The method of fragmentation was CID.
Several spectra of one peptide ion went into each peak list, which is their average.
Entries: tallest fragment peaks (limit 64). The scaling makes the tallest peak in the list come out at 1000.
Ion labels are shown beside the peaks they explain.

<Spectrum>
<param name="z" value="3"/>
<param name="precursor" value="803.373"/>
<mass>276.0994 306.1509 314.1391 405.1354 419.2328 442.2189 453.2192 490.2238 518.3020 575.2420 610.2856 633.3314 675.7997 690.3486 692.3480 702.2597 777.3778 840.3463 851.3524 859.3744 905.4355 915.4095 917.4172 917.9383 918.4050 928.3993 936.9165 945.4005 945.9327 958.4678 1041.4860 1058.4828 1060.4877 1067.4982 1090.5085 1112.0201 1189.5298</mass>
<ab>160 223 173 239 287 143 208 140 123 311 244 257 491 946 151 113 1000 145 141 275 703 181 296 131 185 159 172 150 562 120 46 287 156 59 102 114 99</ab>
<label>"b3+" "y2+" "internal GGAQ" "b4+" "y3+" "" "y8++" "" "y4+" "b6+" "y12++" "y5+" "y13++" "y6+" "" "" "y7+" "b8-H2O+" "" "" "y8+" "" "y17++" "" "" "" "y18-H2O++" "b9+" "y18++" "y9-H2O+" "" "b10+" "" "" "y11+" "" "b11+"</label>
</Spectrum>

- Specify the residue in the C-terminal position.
  Arginine, R.

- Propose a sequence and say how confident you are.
  GMSEIGPWSLMEGGAQSGDVIMR
Confidence: 99%
Other possibilities: nothing close

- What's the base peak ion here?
  m/z 777.3778: y7+, the last 7 residues (SGDVIMR), charge 1+.

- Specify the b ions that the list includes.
  b3, b4, b6, b9, b10 and b11.

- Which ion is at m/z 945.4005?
  The ion b9+ gives the peak at m/z 945.4005; it corresponds to the first 9 residues (GMSEIGPWS), charge 1+.